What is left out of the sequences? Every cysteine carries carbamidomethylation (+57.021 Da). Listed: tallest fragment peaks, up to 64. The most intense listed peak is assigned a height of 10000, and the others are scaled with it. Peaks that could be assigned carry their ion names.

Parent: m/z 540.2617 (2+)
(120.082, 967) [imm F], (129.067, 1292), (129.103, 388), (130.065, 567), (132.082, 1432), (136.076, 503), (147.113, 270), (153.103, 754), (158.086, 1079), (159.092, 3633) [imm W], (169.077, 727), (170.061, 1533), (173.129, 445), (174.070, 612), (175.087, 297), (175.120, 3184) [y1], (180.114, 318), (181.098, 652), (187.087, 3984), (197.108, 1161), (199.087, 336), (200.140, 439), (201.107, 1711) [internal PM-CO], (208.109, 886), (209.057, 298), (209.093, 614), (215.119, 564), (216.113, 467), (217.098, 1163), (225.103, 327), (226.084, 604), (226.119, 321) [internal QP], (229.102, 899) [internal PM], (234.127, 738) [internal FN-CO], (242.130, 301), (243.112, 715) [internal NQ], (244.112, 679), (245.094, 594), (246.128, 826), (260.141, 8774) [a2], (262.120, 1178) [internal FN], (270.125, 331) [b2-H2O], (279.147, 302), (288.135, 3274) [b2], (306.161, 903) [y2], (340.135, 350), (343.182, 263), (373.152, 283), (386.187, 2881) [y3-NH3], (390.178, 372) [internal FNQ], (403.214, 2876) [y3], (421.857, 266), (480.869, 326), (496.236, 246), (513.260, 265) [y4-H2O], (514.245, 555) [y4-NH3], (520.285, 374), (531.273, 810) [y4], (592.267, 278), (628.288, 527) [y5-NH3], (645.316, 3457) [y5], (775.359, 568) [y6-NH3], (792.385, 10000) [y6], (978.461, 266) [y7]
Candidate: TWFNQPMR (99%)
Modifications: none
Mass error: +6.5 ppm
Explained intensity: 65%
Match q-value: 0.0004
Protein: 60S ribosomal protein L13 (MGAL_10B004683, A0A8B6C827)
Organism: Mytilus galloprovincialis

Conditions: organism=Mytilus galloprovincialis. Proteolysis was carried out with trypsin. Instrument of acquisition: LTQ Orbitrap Velos.